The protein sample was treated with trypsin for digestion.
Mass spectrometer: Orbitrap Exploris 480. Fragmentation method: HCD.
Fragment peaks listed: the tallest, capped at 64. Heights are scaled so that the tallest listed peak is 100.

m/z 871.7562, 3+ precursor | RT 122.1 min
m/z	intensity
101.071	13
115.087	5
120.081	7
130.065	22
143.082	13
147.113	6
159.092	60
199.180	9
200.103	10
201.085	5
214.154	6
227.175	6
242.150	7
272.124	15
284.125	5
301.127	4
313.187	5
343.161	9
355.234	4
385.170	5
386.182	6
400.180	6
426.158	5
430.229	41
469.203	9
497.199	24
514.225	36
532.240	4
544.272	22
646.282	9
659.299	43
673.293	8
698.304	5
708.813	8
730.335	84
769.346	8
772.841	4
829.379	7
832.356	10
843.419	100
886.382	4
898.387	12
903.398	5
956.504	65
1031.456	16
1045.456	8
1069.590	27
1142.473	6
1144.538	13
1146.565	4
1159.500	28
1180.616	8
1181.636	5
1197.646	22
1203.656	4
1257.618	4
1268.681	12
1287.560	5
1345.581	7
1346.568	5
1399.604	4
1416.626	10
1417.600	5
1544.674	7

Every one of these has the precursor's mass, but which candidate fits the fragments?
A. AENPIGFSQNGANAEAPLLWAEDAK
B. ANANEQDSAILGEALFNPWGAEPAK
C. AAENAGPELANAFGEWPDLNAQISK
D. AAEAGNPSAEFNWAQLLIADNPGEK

The answer is AAEAGNPSAEFNWAQLLIADNPGEK, option D.

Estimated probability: 99%
Peak labels: 101.071: immonium Q | 115.087: a2+ | 120.081: immonium F | 143.082: b2+ | 147.113: y1+ | 159.092: immonium W | 199.180: internal-LL-CO | 200.103: internal-AQ | 201.085: internal-AE | 214.154: internal-QL-CO | 227.175: internal-LL | 242.150: internal-QL | 272.124: b3+ | 284.125: internal-PGE | 301.127: internal-NW | 313.187: internal-AQL | 343.161: b4+ | 355.234: internal-QLL | 385.170: internal-PSAE | 386.182: internal-WAQ | 400.180: b5+ | 430.229: y4+ | 497.199: b6-NH3+ | 514.225: b6+ | 532.240: internal-PSAEF | 544.272: y5+ | 646.282: internal-PSAEFN | 659.299: y6+ | 698.304: b8+ | 730.335: y7+ | 769.346: b9+ | 843.419: y8+ | 898.387: b10+ | 956.504: y9+ | 1045.456: b11+ | 1069.590: y10+ | 1142.473: b12-NH3+ | 1159.500: b12+ | 1180.616: y11-NH3+ | 1197.646: y11+ | 1268.681: y12+ | 1345.581: b13+ | 1416.626: b14+ | 1544.674: b15+